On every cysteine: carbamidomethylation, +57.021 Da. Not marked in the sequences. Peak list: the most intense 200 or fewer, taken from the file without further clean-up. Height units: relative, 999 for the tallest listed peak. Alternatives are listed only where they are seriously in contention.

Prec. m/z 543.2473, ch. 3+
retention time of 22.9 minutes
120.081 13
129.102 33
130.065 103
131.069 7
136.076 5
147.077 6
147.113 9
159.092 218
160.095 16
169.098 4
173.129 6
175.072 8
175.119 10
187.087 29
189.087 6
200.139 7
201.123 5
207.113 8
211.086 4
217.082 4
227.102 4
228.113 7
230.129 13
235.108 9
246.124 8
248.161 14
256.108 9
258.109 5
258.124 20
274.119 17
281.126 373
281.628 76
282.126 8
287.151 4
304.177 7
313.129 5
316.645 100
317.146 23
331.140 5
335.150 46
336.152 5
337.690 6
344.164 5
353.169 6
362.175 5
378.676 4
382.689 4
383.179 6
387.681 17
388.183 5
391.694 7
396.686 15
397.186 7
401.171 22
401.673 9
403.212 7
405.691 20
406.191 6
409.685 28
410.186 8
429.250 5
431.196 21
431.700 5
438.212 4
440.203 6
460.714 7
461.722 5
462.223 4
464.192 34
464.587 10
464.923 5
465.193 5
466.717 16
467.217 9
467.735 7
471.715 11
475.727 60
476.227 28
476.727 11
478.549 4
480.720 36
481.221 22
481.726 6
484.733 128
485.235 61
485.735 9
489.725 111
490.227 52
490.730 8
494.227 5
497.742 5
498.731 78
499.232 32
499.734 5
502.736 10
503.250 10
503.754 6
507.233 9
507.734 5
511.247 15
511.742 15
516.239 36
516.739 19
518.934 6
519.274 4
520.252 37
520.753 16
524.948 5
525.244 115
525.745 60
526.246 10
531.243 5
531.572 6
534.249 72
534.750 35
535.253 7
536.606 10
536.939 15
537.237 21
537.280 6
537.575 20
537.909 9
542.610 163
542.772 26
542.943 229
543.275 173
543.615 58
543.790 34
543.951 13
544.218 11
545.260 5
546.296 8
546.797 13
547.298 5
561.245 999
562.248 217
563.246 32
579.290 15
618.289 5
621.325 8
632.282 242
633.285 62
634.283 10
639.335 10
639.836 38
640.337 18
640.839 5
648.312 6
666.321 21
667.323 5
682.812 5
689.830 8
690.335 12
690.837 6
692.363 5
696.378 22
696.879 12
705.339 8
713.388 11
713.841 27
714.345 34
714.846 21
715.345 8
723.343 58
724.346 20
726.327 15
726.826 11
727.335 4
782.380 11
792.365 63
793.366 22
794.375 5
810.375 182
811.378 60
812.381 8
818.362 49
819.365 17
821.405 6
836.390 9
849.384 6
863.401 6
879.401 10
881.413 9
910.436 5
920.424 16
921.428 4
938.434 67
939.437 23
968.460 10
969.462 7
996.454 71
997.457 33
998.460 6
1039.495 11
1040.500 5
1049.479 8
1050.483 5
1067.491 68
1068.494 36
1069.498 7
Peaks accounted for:
ion	m/z
y1 +R	175.119
y2 +C	335.150
y3 +E	464.192
y4 +P	561.245
y4^2	281.126
y5 +A	632.282
y5^2	316.645
y6 +W	818.362
y6^2	409.685
y13^3	494.227
b2 +FR	304.177
b5 +SST	579.290
b6 +S	666.321
b7 +G	723.343
b7^2	362.175
b8 +S	810.375
b8^2	405.691
b9 +W	996.454
b9^2	498.731
b10 +A	1067.491
b10^2	534.249
y6-NH3^2	401.171
b2-NH3	287.151
b6-H2O	648.312
b7-H2O^2	353.169
b8-H2O	792.365
b8-H2O^2	396.686
b9-H2O^2	489.725
b10-H2O	1049.479
b10-H2O^2	525.244
a8	782.380
a9	968.460
a10	1039.495
int. SS-CO	147.077
int. AP	169.098
int. SS	175.072
int. ST	189.087
int. PE	227.102
int. WA-CO	230.129
int. SW-CO	246.124
int. SW-H2O	256.108
int. WA	258.124
int. SW	274.119
int. GSW-H2O	313.129
int. GSW	331.140
Imm-F	120.081
Imm-W	159.092
Imm-W M+1	160.095
y4^2 M+1	281.628
y4^2 M+2	282.126
y5^2 M+1	317.146
y2 M+1	336.152
b8-H2O^2 M+1	397.186
y6-NH3^2 M+1	401.673
b8^2 M+1	406.191
y6^2 M+1	410.186
y3 M+1	465.193
b9-H2O^2 M+1	490.227
b9-H2O^2 M+2	490.730
b9^2 M+1	499.232
b9^2 M+2	499.734
b10-H2O^2 M+1	525.745
b10-H2O^2 M+2	526.246
b10^2 M+1	534.750
b10^2 M+2	535.253
y4 M+1	562.248
y4 M+2	563.246
y5 M+1	633.285
y5 M+2	634.283
b6 M+1	667.323
b7 M+1	724.346
b8-H2O M+1	793.366
b8-H2O M+2	794.375
b8 M+1	811.378
b8 M+2	812.381
y6 M+1	819.365
a9 M+1	969.462
b9 M+1	997.457
b9 M+2	998.460
a10 M+1	1040.500
b10-H2O M+1	1050.483
b10 M+1	1068.494
b10 M+2	1069.498
Top candidate: FRSSTSGSWAPECR
Posterior probability: 99%
Mods: only the fixed ones
Chemical formula: C68H102N22O23S
Mass error: -0.5 ppm
Share of listed intensity explained: 64%
Stretches of unproven order: S3-T5

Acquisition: Experimental condition: run type: standard. The fragments were produced by HCD. Material: synthetic peptides.